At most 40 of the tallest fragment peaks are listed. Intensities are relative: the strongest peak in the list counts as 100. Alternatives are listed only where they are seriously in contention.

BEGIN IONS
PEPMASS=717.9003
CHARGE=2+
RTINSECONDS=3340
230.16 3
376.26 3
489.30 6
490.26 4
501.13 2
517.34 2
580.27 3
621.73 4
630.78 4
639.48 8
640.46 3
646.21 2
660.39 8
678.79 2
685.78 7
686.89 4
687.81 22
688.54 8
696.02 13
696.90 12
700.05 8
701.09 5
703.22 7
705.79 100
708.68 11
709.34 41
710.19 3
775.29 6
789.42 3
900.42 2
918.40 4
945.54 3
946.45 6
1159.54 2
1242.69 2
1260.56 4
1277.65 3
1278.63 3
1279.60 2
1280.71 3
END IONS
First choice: [TMT6plex]-MREELSALTR (98%)
Chemical formula: C57[13C]4H108N17[15N]O19S | Calculated monoisotopic mass: 1433.7863 Da | Intensity explained: 15% | Source protein: Synemin (SYNM, O15061) | Location: 964-973 | Protein's organism: Homo sapiens | Residues whose order the peaks leave open: M1-R2, L5-L8
Peaks accounted for: a2 at 489.30 | b2 at 517.34 | b3 at 646.21 | y6 at 660.39 | parent-H2O 2+ at 708.68 | b4 at 775.29 | y7 at 789.42 | y8-H2O at 900.42 | y8 at 918.40 | b8 at 1159.54 | b9-H2O at 1242.69 | b9 at 1260.56

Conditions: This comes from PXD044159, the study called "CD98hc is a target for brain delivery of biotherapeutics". This sample is of Homo sapiens origin. Digested with trypsin. Instrument: Orbitrap Fusion (fragmentation by CID). Fragment m/z values are accurate only to about 0.5.